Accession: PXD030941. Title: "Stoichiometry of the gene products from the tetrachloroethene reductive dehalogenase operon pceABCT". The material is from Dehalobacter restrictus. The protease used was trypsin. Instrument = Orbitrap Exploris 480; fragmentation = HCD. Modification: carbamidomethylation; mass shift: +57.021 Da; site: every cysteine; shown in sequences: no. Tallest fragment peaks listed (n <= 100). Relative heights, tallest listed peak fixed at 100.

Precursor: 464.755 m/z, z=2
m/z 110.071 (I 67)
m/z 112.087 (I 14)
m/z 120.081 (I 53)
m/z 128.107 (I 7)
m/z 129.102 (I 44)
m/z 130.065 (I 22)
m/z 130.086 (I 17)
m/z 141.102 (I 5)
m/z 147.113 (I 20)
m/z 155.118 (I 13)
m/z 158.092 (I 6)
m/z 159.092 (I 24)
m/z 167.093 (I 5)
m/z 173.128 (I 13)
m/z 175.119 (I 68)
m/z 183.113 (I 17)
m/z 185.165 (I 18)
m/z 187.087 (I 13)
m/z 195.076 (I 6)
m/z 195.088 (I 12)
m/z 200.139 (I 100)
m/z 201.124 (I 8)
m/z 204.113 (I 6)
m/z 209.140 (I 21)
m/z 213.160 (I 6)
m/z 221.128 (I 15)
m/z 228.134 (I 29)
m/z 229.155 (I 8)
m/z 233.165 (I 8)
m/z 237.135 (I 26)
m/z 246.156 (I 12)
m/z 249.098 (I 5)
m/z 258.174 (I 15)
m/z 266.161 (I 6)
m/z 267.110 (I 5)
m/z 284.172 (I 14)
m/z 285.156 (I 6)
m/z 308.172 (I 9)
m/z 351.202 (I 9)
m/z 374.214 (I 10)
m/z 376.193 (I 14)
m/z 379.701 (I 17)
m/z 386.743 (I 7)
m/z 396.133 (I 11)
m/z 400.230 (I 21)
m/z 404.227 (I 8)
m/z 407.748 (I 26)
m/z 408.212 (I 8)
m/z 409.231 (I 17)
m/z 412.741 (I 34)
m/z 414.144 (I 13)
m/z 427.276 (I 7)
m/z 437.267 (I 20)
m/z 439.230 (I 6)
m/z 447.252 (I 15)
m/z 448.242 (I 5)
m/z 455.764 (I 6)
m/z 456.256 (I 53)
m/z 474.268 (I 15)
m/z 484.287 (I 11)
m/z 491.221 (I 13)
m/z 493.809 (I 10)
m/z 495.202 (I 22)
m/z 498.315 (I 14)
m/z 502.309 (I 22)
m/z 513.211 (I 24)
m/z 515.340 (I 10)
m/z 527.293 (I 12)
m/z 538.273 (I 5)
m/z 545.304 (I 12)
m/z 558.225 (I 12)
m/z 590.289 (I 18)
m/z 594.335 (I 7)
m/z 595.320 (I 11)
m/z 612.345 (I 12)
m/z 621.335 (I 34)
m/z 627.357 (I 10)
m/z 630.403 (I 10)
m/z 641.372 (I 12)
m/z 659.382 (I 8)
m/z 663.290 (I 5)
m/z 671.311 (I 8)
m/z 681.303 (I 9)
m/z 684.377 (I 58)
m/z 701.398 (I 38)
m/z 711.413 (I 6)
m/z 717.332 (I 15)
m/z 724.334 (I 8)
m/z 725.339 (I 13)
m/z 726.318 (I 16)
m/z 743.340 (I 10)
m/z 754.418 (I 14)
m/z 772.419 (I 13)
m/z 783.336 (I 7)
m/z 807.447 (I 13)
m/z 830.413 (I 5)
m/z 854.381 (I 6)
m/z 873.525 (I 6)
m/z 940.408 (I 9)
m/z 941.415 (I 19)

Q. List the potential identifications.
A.
  IGHFVEAR - almost certain

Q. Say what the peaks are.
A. y1 175.119; H immonium 110.071; F immonium 120.081; y4-H2O 456.256; y5 621.335; y6 2+ 379.701; y4 474.268; R-NH3 immonium 112.087; y2 246.156; b3 308.172; y7 2+ 408.212; y1-NH3 158.092
Apparently also in the isolation window: EHM[Oxidation]VPAVQSLHK, charge 3, m/z 464.57; its peaks: y1 147.113; b2 267.110; y2 284.172; b3 414.144; y4 484.287; b4 513.211; y5 612.345; b6 681.303; y6 711.413